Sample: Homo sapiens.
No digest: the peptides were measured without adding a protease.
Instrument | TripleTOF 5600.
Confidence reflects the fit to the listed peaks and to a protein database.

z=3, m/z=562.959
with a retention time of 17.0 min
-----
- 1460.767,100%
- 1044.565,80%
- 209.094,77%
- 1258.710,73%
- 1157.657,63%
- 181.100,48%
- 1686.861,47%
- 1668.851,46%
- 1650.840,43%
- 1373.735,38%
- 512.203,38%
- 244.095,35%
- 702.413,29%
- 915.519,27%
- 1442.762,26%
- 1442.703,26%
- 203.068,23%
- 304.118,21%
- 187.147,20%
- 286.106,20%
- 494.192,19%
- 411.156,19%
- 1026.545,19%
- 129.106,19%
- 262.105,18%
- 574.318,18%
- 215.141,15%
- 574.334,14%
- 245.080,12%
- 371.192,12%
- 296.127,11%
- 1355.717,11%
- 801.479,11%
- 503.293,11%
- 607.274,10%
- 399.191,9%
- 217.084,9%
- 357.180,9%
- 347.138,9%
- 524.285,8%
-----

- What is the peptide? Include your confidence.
  EPSDTIENVKAKIQD
Match confidence: firm, 99%

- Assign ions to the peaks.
  internal TI-CO at 187.147, internal SD at 203.068, b2-H2O at 209.094, internal TI at 215.141, internal DT at 217.084, y2-H2O at 244.095, y2-NH3 at 245.080, y2 at 262.105, internal SDT-H2O at 286.106, b3-H2O at 296.127, internal SDT at 304.118, y3-H2O at 357.180, b4-H2O at 411.156, y4 at 503.293, b5-H2O at 512.203, y5 at 574.318, y6 at 702.413, y7 at 801.479, y8 at 915.519, y9-H2O at 1026.545, y9 at 1044.565, y10 at 1157.657, y11 at 1258.710, y12-H2O at 1355.717, y12 at 1373.735, y13-H2O at 1442.762, y13 at 1460.767, p at 1686.861